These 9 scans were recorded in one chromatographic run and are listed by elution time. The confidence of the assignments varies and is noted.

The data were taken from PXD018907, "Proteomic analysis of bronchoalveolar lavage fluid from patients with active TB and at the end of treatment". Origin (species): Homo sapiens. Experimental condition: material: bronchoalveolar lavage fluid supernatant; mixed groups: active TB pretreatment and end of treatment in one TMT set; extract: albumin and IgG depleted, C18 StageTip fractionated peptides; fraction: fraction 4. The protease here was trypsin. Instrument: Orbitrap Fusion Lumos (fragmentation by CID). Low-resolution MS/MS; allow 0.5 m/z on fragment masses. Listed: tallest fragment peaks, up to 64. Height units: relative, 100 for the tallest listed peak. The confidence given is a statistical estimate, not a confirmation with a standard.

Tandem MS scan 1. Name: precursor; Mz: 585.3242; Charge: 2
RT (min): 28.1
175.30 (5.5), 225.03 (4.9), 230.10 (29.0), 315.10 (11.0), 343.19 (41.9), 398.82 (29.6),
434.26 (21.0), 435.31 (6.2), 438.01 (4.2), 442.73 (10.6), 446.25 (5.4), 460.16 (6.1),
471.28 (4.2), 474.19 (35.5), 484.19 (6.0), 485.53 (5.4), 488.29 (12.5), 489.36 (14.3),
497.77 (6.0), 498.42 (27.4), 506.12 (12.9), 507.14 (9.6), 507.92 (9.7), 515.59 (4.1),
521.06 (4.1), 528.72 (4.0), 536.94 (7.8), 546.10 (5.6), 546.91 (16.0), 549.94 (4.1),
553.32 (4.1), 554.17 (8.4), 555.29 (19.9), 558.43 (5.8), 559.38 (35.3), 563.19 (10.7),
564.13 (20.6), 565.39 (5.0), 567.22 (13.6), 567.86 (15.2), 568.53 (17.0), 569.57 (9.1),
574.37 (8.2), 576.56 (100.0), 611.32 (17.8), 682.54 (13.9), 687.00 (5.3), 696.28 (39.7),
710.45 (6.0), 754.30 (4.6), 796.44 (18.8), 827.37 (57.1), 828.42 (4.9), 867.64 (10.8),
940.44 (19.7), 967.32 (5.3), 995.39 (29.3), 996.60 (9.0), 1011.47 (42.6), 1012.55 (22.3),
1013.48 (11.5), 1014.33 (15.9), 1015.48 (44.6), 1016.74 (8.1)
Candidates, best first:
1) (+229.16)-LMHANAQR (99%)
Modifications: a TMT 6/10/11-plex tag on the N-terminus | Organism: Homo sapiens | Peptide ends: one end was not made by the enzyme | Order not fixed by the main ion series: none
Labelled peaks: {"315.10": "a1", "343.19": "b1", "398.82": "b5(2+)", "434.26": "b6(2+)", "446.25": "a2", "471.28": "y4-NH3", "474.19": "b2", "488.29": "y4", "498.42": "b7(2+)", "559.38": "y5", "576.56": "precursor-H2O(2+)", "611.32": "b3", "696.28": "y6", "796.44": "b5", "827.37": "y7", "828.42": "y7+i", "995.39": "b7"}

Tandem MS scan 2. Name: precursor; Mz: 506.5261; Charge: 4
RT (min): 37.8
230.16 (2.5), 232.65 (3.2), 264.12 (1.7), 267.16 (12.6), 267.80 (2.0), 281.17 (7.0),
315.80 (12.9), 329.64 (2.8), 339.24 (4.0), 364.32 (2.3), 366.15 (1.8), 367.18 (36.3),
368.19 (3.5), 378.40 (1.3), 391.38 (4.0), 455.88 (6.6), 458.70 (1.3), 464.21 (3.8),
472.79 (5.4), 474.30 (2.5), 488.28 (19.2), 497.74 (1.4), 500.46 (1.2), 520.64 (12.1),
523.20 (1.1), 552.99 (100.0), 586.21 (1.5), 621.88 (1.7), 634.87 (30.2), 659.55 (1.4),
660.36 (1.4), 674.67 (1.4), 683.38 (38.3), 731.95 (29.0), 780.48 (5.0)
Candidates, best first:
1) (+229.16)-HPPPPPFQN(+0.98)QQRPPR (85%)
2) (+229.16)-HPPPPPFQ(+0.98)NQQRPPR (10%)
Modifications: a TMT 6/10/11-plex tag on the N-terminus and deamidation on N9 | Organism: Homo sapiens | Order not fixed by the main ion series: P6-R15
Labelled peaks under the best match: {"232.65": "b2(2+)", "281.17": "b3(2+)", "329.64": "b4(2+)", "339.24": "a1", "367.18": "b1", "368.19": "b1+i", "464.21": "b2", "488.28": "y12(3+)", "520.64": "y13(3+)", "552.99": "y14(3+)", "634.87": "y10(2+)", "683.38": "y11(2+)", "731.95": "y12(2+)", "780.48": "y13(2+)"}

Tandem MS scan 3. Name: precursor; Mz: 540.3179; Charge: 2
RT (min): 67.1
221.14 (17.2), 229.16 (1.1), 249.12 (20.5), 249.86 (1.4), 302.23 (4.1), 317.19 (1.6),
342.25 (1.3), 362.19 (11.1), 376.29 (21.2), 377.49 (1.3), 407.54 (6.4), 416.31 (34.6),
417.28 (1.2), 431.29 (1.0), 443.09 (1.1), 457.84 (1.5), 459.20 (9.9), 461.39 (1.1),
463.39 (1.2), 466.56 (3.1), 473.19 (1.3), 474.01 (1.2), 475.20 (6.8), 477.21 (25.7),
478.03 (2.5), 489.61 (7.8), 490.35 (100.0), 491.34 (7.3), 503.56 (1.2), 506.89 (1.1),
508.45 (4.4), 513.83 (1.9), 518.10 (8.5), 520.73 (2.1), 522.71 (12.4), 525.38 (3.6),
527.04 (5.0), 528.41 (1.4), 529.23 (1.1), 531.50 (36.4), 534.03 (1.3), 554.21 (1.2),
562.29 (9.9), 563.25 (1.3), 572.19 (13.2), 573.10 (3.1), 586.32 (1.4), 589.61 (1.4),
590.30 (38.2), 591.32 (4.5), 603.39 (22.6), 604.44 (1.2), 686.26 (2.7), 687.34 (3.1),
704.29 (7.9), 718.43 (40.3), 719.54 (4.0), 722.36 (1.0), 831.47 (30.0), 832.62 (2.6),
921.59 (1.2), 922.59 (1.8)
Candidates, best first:
1) TFLDINK(+229.16) (99%)
Modifications: a TMT 6/10/11-plex tag on K7 | Organism: Homo sapiens | Order not fixed by the main ion series: T1-F2
Labelled peaks: {"221.14": "a2", "249.12": "b2", "362.19": "b3", "376.29": "y1", "377.49": "y1+i", "416.31": "y5(2+)", "459.20": "b4-H2O", "477.21": "b4", "478.03": "b4+i", "490.35": "y2", "491.34": "y2+i", "531.50": "precursor-H2O(2+)", "562.29": "a5", "572.19": "b5-H2O", "573.10": "b5-H2O+i", "590.30": "b5", "591.32": "b5+i", "603.39": "y3", "604.44": "y3+i", "686.26": "b6-H2O", "687.34": "b6-NH3", "704.29": "b6", "718.43": "y4", "719.54": "y4+i", "831.47": "y5", "832.62": "y5+i"}

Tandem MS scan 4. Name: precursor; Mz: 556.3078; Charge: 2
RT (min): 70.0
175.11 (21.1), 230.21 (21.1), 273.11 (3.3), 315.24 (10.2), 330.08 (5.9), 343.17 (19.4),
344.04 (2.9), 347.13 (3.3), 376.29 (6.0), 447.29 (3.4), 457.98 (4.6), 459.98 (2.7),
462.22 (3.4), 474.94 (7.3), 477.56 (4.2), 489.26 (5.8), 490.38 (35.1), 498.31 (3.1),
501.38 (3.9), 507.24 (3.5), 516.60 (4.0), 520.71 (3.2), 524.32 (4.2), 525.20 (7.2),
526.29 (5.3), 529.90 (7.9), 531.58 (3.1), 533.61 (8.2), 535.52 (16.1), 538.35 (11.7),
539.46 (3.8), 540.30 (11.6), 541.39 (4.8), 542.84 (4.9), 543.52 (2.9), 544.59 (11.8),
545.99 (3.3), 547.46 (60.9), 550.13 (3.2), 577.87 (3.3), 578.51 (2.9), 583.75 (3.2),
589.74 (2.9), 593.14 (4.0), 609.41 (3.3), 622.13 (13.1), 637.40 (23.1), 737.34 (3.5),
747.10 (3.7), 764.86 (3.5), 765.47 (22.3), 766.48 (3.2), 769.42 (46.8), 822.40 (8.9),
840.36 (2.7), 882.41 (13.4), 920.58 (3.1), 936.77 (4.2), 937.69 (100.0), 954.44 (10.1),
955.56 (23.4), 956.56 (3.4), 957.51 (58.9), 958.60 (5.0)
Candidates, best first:
1) (+229.16)-LFFQGDR (99%)
Modifications: a TMT 6/10/11-plex tag on the N-terminus | Organism: Homo sapiens | Peptide ends: one end was not made by the enzyme | Order not fixed by the main ion series: none
Labelled peaks: {"175.11": "y1", "273.11": "y2-NH3", "315.24": "a1", "330.08": "y3-NH3", "343.17": "b1", "347.13": "y3", "462.22": "a2", "490.38": "b2", "547.46": "precursor-H2O(2+)", "609.41": "a3", "622.13": "y5", "637.40": "b3", "765.47": "b4", "766.48": "b4+i", "769.42": "y6", "822.40": "b5", "920.58": "b6-NH3", "937.69": "b6"}

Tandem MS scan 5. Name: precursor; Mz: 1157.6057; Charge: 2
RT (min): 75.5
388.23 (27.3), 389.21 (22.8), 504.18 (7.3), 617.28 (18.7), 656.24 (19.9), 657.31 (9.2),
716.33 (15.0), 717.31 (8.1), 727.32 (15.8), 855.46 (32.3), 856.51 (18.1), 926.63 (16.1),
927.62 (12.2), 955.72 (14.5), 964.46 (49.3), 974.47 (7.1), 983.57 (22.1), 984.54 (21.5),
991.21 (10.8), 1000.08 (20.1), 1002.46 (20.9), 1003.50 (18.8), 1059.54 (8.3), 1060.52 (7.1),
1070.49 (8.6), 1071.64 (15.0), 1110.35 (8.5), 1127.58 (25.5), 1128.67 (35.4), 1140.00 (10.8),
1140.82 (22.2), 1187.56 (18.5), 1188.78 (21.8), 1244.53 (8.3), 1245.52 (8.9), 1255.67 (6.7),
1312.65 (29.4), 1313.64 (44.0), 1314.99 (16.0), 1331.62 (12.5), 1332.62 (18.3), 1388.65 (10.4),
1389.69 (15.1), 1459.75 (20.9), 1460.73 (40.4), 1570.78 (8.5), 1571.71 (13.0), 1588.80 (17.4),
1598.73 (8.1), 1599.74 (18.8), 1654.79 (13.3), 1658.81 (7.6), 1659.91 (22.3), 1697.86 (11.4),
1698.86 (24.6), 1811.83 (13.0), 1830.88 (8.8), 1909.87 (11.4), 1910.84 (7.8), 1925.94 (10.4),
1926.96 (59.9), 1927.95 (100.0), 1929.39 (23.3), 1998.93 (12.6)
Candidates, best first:
1) (+229.16)-SAPGNAQFGQGSGPIVLDDVR (99%)
Modifications: a TMT 6/10/11-plex tag on the N-terminus | Organism: Homo sapiens | Peptide ends: one end was not made by the enzyme | Order not fixed by the main ion series: S1-A2, P3-N5, P14-I15, D19-R21
Labelled peaks: {"388.23": "b2", "389.21": "y3", "504.18": "y4", "617.28": "y5", "656.24": "b5", "657.31": "b5+i", "716.33": "y6", "717.31": "y6+i", "727.32": "b6", "855.46": "b7", "856.51": "b7+i", "926.63": "y8", "927.62": "y8+i", "964.46": "y19(2+)", "974.47": "a8", "983.57": "y9", "1002.46": "b8", "1059.54": "b9", "1060.52": "b9+i", "1070.49": "y10", "1127.58": "y11", "1187.56": "b10", "1244.53": "b11", "1255.67": "y12", "1312.65": "y13", "1313.64": "b12-H2O", "1331.62": "b12", "1388.65": "b13", "1459.75": "y14", "1570.78": "y15-NH3 or a15", "1598.73": "b15", "1658.81": "y16", "1697.86": "b16", "1811.83": "y18-H2O", "1909.87": "y19-NH3", "1910.84": "y19-NH3+i", "1925.94": "b18", "1926.96": "y19"}

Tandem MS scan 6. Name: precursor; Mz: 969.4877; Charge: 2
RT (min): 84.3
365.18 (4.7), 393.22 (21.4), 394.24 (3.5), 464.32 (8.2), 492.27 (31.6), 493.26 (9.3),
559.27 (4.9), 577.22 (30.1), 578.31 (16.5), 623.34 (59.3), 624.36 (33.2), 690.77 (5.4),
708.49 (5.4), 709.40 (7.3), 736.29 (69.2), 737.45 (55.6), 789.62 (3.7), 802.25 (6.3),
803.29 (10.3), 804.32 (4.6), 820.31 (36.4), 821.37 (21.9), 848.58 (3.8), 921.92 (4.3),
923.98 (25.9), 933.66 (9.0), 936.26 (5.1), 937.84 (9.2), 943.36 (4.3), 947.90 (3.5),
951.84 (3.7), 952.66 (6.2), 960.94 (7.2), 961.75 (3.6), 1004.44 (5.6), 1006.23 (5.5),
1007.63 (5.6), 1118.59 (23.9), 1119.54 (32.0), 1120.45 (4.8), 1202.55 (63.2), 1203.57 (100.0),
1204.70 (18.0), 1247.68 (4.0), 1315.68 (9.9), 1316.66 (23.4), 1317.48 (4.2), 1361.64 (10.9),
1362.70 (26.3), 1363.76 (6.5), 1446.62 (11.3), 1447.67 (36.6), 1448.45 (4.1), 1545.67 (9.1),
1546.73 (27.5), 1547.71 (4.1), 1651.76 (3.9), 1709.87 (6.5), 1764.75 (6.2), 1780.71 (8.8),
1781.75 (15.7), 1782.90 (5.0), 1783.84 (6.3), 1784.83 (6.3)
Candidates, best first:
1) (+229.16)-YVMLPVADQ(+0.98)DQC(+57.02)IR (60%)
2) (+229.16)-YVMLPVADQDQ(+0.98)C(+57.02)IR (40%)
Organism: Homo sapiens
Labelled peaks under the best match: {"365.18": "a1", "393.22": "b1", "394.24": "b1+i", "464.32": "a2", "492.27": "b2", "493.26": "b2+i", "559.27": "y4-NH3", "623.34": "b3", "708.49": "a4", "736.29": "b4", "802.25": "y6-H2O", "803.29": "y6-NH3", "804.32": "y6-NH3+i", "820.31": "y6", "821.37": "y6+i", "1118.59": "b8", "1202.55": "y10", "1247.68": "b9", "1315.68": "y11", "1362.70": "b10", "1363.76": "b10+i", "1446.62": "y12", "1545.67": "y13"}

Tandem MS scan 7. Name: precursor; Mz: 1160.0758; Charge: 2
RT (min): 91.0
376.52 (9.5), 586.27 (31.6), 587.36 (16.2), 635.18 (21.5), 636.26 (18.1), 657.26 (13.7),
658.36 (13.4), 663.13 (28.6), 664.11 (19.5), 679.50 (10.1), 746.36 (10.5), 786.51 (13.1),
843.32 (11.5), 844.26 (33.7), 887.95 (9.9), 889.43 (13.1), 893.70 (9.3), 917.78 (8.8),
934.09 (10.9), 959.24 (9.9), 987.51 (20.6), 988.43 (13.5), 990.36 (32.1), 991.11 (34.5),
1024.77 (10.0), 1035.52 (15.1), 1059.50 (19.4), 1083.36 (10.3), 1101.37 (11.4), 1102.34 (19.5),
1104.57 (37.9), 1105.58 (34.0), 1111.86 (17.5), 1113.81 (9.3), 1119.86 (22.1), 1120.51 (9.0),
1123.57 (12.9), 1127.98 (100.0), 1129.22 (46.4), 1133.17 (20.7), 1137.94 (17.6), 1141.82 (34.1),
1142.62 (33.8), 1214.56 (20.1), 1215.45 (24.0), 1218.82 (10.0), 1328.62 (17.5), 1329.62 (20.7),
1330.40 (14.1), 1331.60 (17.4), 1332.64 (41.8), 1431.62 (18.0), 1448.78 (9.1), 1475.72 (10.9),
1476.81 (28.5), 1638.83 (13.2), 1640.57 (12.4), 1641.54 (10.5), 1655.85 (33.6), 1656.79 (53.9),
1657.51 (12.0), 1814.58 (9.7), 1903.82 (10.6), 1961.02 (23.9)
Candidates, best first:
1) (+229.16)-EGSC(+57.02)PQVNIN(+0.98)FPQLGLC(+57.02)R (90%)
Modifications: a TMT 6/10/11-plex tag on the N-terminus, carbamidomethylation on C4, deamidation on N10 and carbamidomethylation on C17 | Organism: Homo sapiens | Order not fixed by the main ion series: S3-C4, P5-Q6, Q13-R18
Labelled peaks: {"635.18": "a4", "663.13": "b4", "746.36": "y6", "843.32": "y7", "987.51": "b7", "988.43": "b7+i", "990.36": "y8", "1083.36": "b8-H2O", "1101.37": "b8", "1214.56": "b9", "1218.82": "y10", "1329.62": "b10", "1332.64": "y11", "1431.62": "y12", "1476.81": "b11", "1656.79": "y14", "1903.82": "y16", "1961.02": "y17"}

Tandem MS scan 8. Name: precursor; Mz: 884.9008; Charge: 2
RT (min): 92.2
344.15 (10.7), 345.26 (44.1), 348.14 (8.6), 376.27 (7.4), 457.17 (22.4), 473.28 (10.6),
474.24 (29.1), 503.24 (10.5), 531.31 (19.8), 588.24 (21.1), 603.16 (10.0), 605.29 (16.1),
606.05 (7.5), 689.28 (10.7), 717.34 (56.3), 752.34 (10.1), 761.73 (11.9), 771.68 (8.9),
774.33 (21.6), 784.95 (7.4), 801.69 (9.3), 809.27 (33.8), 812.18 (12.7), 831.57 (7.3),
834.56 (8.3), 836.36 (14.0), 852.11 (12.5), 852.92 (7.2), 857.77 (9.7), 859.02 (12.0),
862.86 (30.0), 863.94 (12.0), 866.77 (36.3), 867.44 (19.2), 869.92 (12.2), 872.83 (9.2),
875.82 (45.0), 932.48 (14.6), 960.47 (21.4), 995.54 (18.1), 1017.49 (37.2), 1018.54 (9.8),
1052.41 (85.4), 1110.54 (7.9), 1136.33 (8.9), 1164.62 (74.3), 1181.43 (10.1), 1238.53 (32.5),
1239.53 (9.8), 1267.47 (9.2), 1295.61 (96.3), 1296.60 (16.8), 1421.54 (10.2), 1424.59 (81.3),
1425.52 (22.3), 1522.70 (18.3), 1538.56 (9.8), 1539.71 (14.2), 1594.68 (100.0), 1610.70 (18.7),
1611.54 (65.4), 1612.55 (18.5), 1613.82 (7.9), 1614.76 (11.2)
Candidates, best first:
1) (+229.16)-N(+0.98)WGEGWGFMPSDR (99%)
Modifications: a TMT 6/10/11-plex tag on the N-terminus and deamidation on N1 | Order not fixed by the main ion series: P10-D12
Labelled peaks: {"345.26": "b1", "457.17": "y4-NH3", "474.24": "y4", "503.24": "a2", "531.31": "b2", "588.24": "b3 or y5-NH3", "605.29": "y5", "689.28": "a4", "717.34": "b4", "752.34": "y6", "774.33": "b5", "809.27": "y7", "875.82": "precursor-H2O(2+)", "932.48": "a6", "960.47": "b6", "995.54": "y8", "1017.49": "b7", "1018.54": "b7+i", "1052.41": "y9", "1164.62": "b8", "1181.43": "y10", "1238.53": "y11", "1239.53": "y11+i", "1295.61": "b9", "1296.60": "b9+i", "1424.59": "y12", "1425.52": "y12+i", "1594.68": "b12"}

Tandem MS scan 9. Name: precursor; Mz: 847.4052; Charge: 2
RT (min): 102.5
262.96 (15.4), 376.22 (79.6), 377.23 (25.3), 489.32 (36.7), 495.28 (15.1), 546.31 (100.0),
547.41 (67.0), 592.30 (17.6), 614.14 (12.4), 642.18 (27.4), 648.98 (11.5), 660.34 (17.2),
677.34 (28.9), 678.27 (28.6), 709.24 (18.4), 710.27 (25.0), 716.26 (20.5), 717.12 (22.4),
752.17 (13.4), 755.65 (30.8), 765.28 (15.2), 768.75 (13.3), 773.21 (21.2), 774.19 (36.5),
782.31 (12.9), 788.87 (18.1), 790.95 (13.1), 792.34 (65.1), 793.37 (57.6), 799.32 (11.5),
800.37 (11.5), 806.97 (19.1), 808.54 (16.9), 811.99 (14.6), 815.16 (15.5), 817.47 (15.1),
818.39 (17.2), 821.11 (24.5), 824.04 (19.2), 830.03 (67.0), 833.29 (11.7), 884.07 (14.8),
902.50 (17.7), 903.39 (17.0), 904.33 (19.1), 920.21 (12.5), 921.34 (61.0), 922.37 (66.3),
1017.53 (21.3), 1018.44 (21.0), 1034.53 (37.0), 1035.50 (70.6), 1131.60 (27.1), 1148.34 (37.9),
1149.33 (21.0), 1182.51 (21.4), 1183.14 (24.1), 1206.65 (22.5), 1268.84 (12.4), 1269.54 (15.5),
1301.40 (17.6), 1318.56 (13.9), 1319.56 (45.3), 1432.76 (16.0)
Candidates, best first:
1) DM(+15.99)YSFLEDMGLK(+229.16) (99%)
Modifications: oxidation on M2 and a TMT 6/10/11-plex tag on K12 | Organism: Homo sapiens | Order not fixed by the main ion series: D1-M2, Y3-F5
Labelled peaks: {"262.96": "b2", "376.22": "y1", "377.23": "y1+i", "489.32": "y2", "546.31": "y3", "642.18": "b5-H2O", "660.34": "y4-NH3 or b5", "677.34": "y4", "716.26": "y10(2+)", "773.21": "b6", "792.34": "y5", "921.34": "y6", "1017.53": "y7-NH3", "1034.53": "y7", "1148.34": "b9", "1149.33": "b9+i", "1318.56": "b11"}